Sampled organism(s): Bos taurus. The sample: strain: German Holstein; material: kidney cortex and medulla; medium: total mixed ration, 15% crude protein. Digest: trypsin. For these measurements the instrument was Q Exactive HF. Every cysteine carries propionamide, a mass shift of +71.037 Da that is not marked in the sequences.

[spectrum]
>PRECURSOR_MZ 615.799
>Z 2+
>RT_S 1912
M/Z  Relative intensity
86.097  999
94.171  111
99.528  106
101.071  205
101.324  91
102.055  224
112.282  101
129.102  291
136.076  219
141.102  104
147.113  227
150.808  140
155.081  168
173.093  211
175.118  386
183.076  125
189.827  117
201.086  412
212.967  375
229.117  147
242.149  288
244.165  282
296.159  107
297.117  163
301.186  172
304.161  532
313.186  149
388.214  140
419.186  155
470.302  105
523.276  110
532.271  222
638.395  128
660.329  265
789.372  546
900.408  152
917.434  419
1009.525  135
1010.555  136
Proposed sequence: EALQEQLDER (prob. 0.99)
Modified residues: none | Molecular formula: C50H83N15O21 | Matched intensity: 62% | Bond coverage: 8 of 9 | Protein match: Golgin A4 (GOLGA4, A0A3Q1N365) | Protein's organism: Bos taurus | Measured neutral mass: 1229.583 Da
Fragment assignments:
- immonium L/I, 86.097
- y6, 789.372
- y2, 304.161
- y7, 917.434
- b2, 201.086
- y1, 175.118
- internal-LQ, 242.149
- y5, 660.329
- a1, 102.055
- y4, 532.271
- a2, 173.093
- immonium Q, 101.071
- y3, 419.186
- y7-NH3, 900.408
- internal-ALQ, 313.186
- internal-LD, 229.117
- b2-H2O, 183.076
- b3-H2O, 296.159